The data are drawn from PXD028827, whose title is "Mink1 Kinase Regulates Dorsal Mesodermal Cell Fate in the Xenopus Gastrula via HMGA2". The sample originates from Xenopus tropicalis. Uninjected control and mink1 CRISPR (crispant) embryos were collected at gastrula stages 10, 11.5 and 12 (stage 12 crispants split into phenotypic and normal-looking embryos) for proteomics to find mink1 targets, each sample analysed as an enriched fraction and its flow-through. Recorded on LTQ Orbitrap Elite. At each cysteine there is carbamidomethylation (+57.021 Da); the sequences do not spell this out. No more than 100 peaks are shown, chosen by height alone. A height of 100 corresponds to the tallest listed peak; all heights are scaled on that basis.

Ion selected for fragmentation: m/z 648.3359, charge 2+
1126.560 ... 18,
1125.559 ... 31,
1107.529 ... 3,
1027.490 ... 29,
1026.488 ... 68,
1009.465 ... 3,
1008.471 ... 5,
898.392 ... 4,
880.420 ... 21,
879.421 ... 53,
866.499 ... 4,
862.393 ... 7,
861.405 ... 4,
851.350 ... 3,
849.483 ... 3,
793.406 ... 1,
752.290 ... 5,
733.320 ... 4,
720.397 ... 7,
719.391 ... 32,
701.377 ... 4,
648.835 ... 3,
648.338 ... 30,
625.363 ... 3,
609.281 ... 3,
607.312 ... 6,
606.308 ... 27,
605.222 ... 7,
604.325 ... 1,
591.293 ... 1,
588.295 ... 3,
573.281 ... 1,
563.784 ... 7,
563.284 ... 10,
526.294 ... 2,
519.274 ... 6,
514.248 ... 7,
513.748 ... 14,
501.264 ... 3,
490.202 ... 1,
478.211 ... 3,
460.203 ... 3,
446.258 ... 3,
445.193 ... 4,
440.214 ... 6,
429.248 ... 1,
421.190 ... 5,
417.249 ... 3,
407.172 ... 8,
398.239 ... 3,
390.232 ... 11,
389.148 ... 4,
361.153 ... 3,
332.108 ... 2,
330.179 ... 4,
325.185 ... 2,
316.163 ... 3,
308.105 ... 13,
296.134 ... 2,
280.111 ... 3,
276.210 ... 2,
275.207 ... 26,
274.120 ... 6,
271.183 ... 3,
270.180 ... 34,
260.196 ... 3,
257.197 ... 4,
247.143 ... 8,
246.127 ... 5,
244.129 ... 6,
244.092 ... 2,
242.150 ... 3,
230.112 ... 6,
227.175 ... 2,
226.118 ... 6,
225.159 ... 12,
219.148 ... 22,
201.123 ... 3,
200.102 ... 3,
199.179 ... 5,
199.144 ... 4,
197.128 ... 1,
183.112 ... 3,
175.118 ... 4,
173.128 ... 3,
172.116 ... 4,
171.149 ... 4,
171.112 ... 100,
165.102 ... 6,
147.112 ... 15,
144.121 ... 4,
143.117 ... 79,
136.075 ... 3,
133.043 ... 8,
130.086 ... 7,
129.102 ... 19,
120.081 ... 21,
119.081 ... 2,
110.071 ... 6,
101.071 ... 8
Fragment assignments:
147.112,y1
275.207,y2
390.232,y3
519.274,y4
606.308,y5
719.391,y6
879.421,y7
440.214,y7 2+
1026.488,y8
513.748,y8 2+
1125.559,y9
563.284,y9 2+
171.112,b2
270.180,b3
417.249,b4
129.102,y1-H2O
130.086,y1-NH3
257.197,y2-H2O
501.264,y4-H2O
588.295,y5-H2O
701.377,y6-H2O
861.405,y7-H2O
862.393,y7-NH3
1008.471,y8-H2O
143.117,a2
648.338,parent 2+
171.149,int(VV-CO)
173.128,int(LS-CO)
183.112,int(LS-H2O)
199.144,int(VV)
201.123,int(LS)
219.148,int(VF-CO)
244.129,int(DK)
246.127,int(CL-CO)
247.143,int(VF)
274.120,int(CL)
280.111,int(FC-CO)
308.105,int(FC)
332.108,int(SED)
361.153,int(CLS)
407.172,int(VFC)
421.190,int(FCL)
445.193,int(LSED)
460.203,int(SEDK)
490.202,int(CLSE)
120.081,imm F
133.043,imm C(cam)
144.121,a2 iso1
172.116,b2 iso1
271.183,b3 iso1
276.210,y2 iso1
514.248,y8 2+ iso1
563.784,y9 2+ iso1
607.312,y5 iso1
648.835,parent 2+ iso1
720.397,y6 iso1
880.420,y7 iso1
1009.465,y8-H2O iso1
1027.490,y8 iso1
1126.560,y9 iso1
Proposed peptides:
  AVVFCLSEDKK [firm]
Mods: only the fixed ones
Chemical formula: C57H94N14O18S
Monoisotopic mass: 1294.6591 Da
Share of listed intensity explained: 86%
Backbone bonds with an ion: 9 of 10
Source protein: Cofilin-1 (cfl1, Q6NX11)
Protein positions: 35-45
Taxon: Xenopus tropicalis
Observed mass: 1294.657 Da